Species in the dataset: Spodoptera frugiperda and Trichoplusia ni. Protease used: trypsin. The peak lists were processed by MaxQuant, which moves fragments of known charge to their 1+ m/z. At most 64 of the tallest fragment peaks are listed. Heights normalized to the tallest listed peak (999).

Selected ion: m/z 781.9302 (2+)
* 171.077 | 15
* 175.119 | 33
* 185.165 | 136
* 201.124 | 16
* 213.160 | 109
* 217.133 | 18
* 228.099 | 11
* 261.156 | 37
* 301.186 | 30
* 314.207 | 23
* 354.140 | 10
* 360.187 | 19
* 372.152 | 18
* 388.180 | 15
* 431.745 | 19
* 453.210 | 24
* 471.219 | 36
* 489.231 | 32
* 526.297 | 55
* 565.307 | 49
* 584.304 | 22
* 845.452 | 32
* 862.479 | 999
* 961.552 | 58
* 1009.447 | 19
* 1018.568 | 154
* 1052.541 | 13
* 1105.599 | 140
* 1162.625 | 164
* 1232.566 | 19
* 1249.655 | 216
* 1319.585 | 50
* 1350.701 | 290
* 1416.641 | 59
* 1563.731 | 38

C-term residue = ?
Arginine, symbol R.

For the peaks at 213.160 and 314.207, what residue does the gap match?
Spacing 101.047 -> threonine (T), residue mass 101.048.

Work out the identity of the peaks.
y1: 175.119
a2: 185.165
internal VT: 201.124
b2: 213.160
b3: 314.207
y7^2: 431.745
y4: 565.307
b7-18: 584.304
y7-17: 845.452
y7: 862.479
y8: 961.552
y9: 1018.568
y10: 1105.599
y11: 1162.625
y12: 1249.655
y13: 1350.701

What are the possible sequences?
1. LVTSGSGVPTVQYVR | 0.99

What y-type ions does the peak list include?
y1, y4, y7, y8, y9, y10, y11, y12 and y13.

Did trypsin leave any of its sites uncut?
There are none.

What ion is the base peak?
The ion y7 accounts for m/z 862.479: the last 7 residues (PTVQYVR), charge 1+.